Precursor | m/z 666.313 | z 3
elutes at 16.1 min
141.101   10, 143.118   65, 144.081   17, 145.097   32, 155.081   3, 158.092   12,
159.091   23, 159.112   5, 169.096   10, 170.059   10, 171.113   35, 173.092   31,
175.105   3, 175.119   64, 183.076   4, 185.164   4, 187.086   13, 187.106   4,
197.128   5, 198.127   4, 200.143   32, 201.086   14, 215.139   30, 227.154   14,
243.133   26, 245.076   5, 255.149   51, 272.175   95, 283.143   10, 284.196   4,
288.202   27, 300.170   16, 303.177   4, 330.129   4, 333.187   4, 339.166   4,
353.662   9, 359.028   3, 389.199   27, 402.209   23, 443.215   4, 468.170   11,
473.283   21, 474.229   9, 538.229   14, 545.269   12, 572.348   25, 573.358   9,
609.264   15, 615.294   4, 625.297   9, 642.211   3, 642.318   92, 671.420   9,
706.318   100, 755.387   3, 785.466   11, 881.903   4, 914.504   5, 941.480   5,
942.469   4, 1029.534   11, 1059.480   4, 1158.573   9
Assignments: none
Interpretation: no reliable match
Observed mass: 1995.917 Da

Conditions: Proteolysis was carried out with trypsin. The fragments were produced by HCD.